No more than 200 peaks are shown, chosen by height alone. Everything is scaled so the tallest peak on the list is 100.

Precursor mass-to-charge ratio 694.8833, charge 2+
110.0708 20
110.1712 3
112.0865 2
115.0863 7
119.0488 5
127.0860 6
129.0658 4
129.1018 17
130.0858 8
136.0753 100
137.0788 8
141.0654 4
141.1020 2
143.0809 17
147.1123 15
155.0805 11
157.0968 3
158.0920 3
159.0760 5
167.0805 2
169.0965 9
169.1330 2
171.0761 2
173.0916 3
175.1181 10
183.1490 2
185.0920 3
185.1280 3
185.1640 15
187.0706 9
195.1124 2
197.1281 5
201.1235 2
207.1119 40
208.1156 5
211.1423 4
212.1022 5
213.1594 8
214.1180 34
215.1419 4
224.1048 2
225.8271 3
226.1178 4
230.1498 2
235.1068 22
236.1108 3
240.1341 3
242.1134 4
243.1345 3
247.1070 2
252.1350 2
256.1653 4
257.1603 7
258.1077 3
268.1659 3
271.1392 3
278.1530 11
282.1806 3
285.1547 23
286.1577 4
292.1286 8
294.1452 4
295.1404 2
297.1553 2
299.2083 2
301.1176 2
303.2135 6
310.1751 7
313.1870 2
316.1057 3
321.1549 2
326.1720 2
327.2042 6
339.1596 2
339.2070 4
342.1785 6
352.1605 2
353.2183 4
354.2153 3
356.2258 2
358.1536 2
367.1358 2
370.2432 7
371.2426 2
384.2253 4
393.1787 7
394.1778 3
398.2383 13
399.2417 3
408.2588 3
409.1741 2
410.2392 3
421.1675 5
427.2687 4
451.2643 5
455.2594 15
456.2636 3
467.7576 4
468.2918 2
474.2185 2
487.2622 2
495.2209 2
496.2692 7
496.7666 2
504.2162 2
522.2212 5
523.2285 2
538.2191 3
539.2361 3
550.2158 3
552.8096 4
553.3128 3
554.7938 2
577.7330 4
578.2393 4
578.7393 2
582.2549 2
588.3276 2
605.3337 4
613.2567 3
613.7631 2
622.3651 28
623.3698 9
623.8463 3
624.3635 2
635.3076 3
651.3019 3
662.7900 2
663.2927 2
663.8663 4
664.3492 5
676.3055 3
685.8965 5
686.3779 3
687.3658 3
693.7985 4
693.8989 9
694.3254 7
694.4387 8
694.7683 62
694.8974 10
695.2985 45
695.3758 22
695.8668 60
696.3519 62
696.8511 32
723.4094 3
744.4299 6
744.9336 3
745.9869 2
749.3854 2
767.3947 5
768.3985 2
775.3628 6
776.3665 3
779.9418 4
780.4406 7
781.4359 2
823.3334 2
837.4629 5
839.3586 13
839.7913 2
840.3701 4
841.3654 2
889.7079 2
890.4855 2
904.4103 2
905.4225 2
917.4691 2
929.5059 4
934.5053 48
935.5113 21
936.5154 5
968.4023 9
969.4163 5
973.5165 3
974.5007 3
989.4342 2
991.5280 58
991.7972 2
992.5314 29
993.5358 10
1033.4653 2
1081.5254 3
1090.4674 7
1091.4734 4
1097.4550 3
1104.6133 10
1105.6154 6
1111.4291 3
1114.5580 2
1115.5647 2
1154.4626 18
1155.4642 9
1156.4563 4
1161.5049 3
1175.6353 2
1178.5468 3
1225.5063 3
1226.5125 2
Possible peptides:
- AAAALGPGGTPGPPVR | very high, 99%
Theoretical neutral mass: 1387.7572 Da
Organism: Homo sapiens
Precursor neutral mass: 1387.752 Da
Termini: one end was not made by the enzyme
Matched peaks: 112.0865 -> immonium R-NH3, 115.0863 -> a2, 143.0809 -> b2, 158.0920 -> y1-NH3, 175.1181 -> y1, 212.1022 -> internal GPG, 214.1180 -> b3, 252.1350 -> internal PGP, 256.1653 -> internal AAL, 257.1603 -> y2-NH3, 268.1659 -> internal LGP, 285.1547 -> b4, 286.1577 -> b4 isotope, 313.1870 -> internal AALG, 327.2042 -> internal AAAL, 354.2153 -> y3-NH3, 370.2432 -> a5, 398.2383 -> b5, 399.2417 -> b5 isotope, 451.2643 -> y4-NH3, 455.2594 -> b6, 456.2636 -> b6 isotope, 467.7576 -> y10++, 468.2918 -> y4, 487.2622 -> y11-H2O++, 496.2692 -> y11++, 496.7666 -> y11++ isotope, 552.8096 -> y12++, 553.3128 -> y12++ isotope, 588.3276 -> y13++, 605.3337 -> y6-NH3, 622.3651 -> y6, 623.3698 -> y6 isotope, 623.8463 -> y14++, 723.4094 -> y7, 749.3854 -> b10-H2O, 767.3947 -> b10, 768.3985 -> b10 isotope, 780.4406 -> y8, 934.5053 -> y10, 935.5113 -> y10 isotope, 936.5154 -> y10 2nd isotope, 973.5165 -> y11-H2O, 974.5007 -> y11-NH3, 991.5280 -> y11, 992.5314 -> y11 isotope, 993.5358 -> y11 2nd isotope, 1104.6133 -> y12, 1105.6154 -> y12 isotope

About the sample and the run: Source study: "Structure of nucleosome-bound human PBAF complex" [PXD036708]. Sample origin: Homo sapiens. Conditions of this sample: strain: Expi293F; material: purified recombinant PBAF complex bound to acetylated nucleosome; treatment: DSS cross-linking with ADP-BeF3. Enzyme used for proteolysis: trypsin. MS instrument: Q Exactive | fragmentation: HCD.